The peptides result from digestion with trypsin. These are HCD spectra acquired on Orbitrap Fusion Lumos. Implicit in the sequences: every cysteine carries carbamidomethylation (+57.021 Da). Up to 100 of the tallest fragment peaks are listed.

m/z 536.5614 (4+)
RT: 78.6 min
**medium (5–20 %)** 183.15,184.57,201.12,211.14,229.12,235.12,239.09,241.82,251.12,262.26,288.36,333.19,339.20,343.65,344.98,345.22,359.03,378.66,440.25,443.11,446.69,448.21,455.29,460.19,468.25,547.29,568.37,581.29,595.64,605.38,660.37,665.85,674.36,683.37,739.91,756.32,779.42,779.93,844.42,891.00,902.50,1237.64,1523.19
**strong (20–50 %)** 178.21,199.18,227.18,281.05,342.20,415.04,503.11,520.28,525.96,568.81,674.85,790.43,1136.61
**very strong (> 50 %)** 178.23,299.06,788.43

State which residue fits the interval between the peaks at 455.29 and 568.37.
A residue mass of 113.08, that of leucine or isoleucine (L/I), matches the observed gap of 113.08.

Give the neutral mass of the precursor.
2142.216 Da [(m/z − 1.00728) × 4].

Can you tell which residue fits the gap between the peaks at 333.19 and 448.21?
The separation is 115.02, consistent with aspartate (D) at residue mass 115.03.

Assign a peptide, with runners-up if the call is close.
LLLDIPLQTPHK(gg)LVDTGR
Assignment confidence: very high, 99%

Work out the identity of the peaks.
199.18 a2, 227.18 b2, 333.19 y3, 339.20 int PLQ, 342.20 int LLD, 440.25 int PLQT, 448.21 y4, 455.29 b4, 520.28 y8^2, 525.96 y13^3, 547.29 y5, 568.37 b5, 568.81 y9^2, 660.37 y6, 674.36 y11-H2O^2, 674.85 y11-NH3^2, 683.37 y11^2, 739.91 y12^2, 779.42 y13-H2O^2, 779.93 y13-NH3^2, 788.43 y13^2, 1136.61 y9

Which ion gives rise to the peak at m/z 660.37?
The signal at m/z 660.37 corresponds to y6, namely the last 6 residues (LVDTGR), charge 1+.

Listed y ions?
y3, y4, y5, y6, y8, y9, y11, y12 and y13.

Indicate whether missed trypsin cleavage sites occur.
Missed cleavages: none.

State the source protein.
RANBP2-like and GRIP domain-containing protein 1 (RGPD1, P0DJD0), residues 1154 to 1171 (shared; other genes: 6).